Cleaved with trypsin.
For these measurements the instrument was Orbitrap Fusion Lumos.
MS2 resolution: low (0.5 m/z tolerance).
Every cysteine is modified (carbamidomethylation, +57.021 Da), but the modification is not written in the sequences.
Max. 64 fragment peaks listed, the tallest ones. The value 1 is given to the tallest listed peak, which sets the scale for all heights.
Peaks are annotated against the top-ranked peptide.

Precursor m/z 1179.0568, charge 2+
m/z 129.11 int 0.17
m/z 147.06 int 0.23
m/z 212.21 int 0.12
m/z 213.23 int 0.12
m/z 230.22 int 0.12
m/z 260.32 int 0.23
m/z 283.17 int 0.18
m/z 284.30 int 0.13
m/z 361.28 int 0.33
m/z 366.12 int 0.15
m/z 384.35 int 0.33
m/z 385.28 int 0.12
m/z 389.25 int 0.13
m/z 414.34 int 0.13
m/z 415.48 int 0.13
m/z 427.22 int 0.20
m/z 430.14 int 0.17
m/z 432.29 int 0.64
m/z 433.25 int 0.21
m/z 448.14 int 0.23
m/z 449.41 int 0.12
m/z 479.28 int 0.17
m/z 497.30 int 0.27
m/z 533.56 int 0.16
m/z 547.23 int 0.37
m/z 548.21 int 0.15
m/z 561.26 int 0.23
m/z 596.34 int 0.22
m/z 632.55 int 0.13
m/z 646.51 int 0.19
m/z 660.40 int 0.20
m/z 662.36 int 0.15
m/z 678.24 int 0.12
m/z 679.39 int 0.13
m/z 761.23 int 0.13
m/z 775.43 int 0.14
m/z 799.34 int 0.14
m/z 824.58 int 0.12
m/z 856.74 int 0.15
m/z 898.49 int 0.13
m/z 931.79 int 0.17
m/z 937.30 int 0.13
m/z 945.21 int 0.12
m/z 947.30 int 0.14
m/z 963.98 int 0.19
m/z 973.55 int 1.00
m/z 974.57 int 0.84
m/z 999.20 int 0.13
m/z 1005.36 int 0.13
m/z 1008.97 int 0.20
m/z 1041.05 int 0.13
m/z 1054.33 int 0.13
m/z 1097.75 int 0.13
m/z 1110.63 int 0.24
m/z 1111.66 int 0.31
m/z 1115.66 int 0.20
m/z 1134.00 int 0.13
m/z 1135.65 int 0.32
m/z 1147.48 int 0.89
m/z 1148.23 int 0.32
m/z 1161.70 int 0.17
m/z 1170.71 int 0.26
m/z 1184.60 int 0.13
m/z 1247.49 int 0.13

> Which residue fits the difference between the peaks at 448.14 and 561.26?
The gap amounts to 113.12; the matching residue is leucine or isoleucine (L/I) at residue mass 113.08.

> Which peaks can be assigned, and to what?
{"147.06": "y1", "260.32": "y2", "361.28": "y3", "432.29": "y4", "547.23": "y5", "646.51": "y6", "973.55": "y9", "1110.63": "y10", "129.11": "b2", "230.22": "b3", "448.14": "b5", "561.26": "b6", "660.40": "b7", "414.34": "y4-H2O", "212.21": "b3-H2O", "283.17": "b4-H2O", "430.14": "b5-H2O", "775.43": "b8 or y7", "1247.49": "b12 or y11", "433.25": "y4 13C", "548.21": "y5 13C"}

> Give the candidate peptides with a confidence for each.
{"AGTAM[+15.9949]LVDDYGHHPTEVDATIK": "firm"}

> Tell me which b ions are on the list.
b2, b3, b5, b6 and b7.